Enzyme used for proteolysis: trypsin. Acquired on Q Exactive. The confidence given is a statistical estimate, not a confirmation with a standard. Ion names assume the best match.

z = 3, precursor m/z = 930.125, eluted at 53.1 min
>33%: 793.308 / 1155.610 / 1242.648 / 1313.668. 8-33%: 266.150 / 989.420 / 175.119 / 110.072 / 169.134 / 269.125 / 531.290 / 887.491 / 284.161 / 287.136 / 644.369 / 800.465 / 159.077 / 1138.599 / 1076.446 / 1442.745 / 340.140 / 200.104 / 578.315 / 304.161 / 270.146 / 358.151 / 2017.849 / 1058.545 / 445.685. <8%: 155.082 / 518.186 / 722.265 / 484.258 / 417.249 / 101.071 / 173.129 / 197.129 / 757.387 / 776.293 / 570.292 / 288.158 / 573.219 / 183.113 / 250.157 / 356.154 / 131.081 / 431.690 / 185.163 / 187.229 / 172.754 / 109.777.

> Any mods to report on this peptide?
Yes, carbamidomethylation on C4.

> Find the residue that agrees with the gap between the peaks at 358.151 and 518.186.
The gap comes to 160.035. The residue that fits is cysteine (C) with carbamidomethylation, residue mass 160.031.

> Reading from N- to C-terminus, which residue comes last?
That is arginine (R).

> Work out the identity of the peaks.
793.308 b7 | 1155.610 y11 | 1242.648 y12 | 1313.668 y13 | 266.150 y4(2+) | 989.420 b9 | 175.119 y1 | 110.072 immonium H | 169.134 internal PV-CO | 269.125 internal PGN | 531.290 y4 | 887.491 y8 | 284.161 internal PVS | 287.136 y2-NH3 | 644.369 y5 | 800.465 y7 | 159.077 internal SA | 1138.599 y11-NH3 | 1076.446 b10 | 340.140 b3-H2O | 200.104 internal AQ | 578.315 y11(2+) | 304.161 y2 | 270.146 internal SIS-H2O | 358.151 b3 | 1058.545 y10 | 445.685 b8(2+) | 155.082 internal PG | 518.186 b4 | 722.265 b6 | 417.249 y3 | 101.071 immonium Q | 197.129 internal PV | 288.158 internal SIS | 356.154 internal SPGN | 131.081 internal SA-CO

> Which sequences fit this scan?
GYHC[Carbamidomethyl]FGAPVSISAQASPGNSGVINIER
Confidence: firm

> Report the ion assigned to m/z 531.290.
Identity of m/z 531.290: y4 - the last 4 residues (NIER), charge 1+.

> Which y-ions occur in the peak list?
y1, y2, y3, y4, y5, y7, y8, y10, y11, y12 and y13.

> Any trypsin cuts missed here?
None were missed.